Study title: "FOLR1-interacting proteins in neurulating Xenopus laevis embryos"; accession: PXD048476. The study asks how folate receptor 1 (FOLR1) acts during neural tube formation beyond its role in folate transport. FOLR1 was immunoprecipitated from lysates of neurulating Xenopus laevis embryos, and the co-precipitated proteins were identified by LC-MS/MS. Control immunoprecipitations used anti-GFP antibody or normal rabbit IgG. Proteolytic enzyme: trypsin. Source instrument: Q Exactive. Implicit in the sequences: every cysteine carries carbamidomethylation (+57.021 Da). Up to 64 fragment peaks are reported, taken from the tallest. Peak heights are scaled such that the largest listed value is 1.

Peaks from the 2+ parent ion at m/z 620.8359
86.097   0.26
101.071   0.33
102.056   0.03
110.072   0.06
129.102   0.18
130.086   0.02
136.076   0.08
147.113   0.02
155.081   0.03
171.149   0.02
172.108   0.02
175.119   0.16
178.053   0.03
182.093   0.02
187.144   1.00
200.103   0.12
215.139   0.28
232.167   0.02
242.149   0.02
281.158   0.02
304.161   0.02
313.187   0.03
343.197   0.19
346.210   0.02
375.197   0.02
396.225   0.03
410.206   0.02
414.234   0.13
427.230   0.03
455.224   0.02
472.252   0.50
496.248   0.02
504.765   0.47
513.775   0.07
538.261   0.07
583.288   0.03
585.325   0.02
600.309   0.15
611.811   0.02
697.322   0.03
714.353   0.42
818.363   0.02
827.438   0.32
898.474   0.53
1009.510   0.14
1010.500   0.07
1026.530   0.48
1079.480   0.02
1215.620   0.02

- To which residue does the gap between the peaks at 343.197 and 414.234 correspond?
  The residue matching the gap of 71.037 is alanine (A), residue mass 71.037.

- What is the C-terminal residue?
  It is arginine (R).

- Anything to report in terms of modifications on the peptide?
  The answer is no.

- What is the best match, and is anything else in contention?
  TIQALNQPAER
Estimated confidence: 99%

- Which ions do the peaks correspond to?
  187.144: a2
898.474: y8
472.252: y4
1026.530: y9
504.765: y9-H2O++
714.353: y6
101.071: immonium Q
827.438: y7
215.139: b2
86.097: immonium L/I
343.197: b3
175.119: y1
600.309: y5
1009.510: y9-NH3
414.234: b4
200.103: int. QA
513.775: y9++
313.187: int. IQA
583.288: y5-NH3
396.225: b4-H2O
427.230: int. QALN
697.322: y6-NH3
102.056: immonium E
304.161: y2
455.224: y4-NH3
242.149: int. IQ
375.197: y3
172.108: int. QA-CO

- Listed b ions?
  b2, b3 and b4.

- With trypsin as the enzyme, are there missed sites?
  No site was missed.

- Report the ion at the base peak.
  The signal at m/z 187.144 corresponds to a2, namely the first 2 residues (TI), charge 1+, minus CO.

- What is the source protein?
  Vitellogenin-A2 (P18709), residues 753 to 763; it is shared, with other genes numbering 1.